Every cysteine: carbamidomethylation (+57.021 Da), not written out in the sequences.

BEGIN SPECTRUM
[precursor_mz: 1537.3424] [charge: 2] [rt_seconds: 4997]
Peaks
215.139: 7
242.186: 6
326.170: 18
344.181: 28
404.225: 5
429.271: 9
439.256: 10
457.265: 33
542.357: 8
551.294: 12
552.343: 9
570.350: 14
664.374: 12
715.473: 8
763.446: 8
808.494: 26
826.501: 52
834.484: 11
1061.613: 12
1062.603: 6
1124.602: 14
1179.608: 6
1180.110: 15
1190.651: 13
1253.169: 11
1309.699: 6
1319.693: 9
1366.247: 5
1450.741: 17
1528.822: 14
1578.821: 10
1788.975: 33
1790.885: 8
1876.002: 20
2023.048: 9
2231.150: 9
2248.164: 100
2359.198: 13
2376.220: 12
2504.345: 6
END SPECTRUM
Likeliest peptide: LTELLKQPQFSPLKMEEQVAVIFAGTR [high]
Modified residues: none; Calculated monoisotopic mass: 3072.6682 Da; Error: +0.7 ppm; Backbone bonds with an ion: 19 of 26
Peak annotations:
m/z 404.225: y4
m/z 551.294: y5 +F
m/z 664.374: y6 +I
m/z 763.446: y7 +V
m/z 834.484: y8 +A
m/z 1061.613: y10 +QV
m/z 1190.651: y11 +E
m/z 1319.693: y12 +E
m/z 1450.741: y13 +M
m/z 1578.821: y14 +K
m/z 1788.975: y16 +PL
m/z 1876.002: y17 +S
m/z 2023.048: y18 +F
m/z 2248.164: y20 +PQ
m/z 1124.602: y20^2+
m/z 2376.220: y21 +Q
m/z 2504.345: y22 +K
m/z 215.139: b2 +LT
m/z 344.181: b3 +E
m/z 457.265: b4 +L
m/z 570.350: b5 +L
m/z 826.501: b7 +KQ
m/z 2231.150: y20-NH3
m/z 2359.198: y21-NH3
m/z 1179.608: y21-H2O^2+
m/z 1180.110: y21-NH3^2+
m/z 326.170: b3-H2O
m/z 439.256: b4-H2O
m/z 552.343: b5-H2O
m/z 808.494: b7-H2O
m/z 429.271: a4
m/z 542.357: a5
m/z 1528.822: prec-NH3^2+
m/z 242.186: int. LK

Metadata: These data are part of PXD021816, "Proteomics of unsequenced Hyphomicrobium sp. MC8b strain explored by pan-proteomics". Sample source (organism): Hyphomicrobium sp. MC8b. Conditions of this sample: strain: MC8b; material: cells; medium: mineral minimal medium; time: exponential phase; genome: PRJEB40967. The proteins underwent trypsin digestion. The experiment used Q Exactive HF as its mass spectrometer.